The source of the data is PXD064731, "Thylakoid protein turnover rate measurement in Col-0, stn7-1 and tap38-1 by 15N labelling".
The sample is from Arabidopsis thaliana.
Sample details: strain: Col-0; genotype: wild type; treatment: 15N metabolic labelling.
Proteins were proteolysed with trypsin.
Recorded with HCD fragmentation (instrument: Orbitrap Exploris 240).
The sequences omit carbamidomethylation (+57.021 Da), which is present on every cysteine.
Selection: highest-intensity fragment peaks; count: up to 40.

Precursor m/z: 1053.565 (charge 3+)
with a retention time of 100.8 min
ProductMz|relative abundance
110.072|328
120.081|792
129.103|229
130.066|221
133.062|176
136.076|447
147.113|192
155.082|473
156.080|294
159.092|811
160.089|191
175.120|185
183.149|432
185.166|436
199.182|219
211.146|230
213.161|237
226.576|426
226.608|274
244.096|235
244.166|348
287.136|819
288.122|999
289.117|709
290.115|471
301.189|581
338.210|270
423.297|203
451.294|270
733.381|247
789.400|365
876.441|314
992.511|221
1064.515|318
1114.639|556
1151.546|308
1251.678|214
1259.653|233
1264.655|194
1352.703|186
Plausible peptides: {"IVDQSVQEYLTEFLELHPDILESIISK": 0.60}
Precursor neutral mass: 3157.673 Da
Ions assigned:
147.113,y1
1114.639,y10
1251.678,y11
213.161,b2
129.103,y1-H2O
185.166,a2
110.072,H immonium
120.081,F immonium
136.076,Y immonium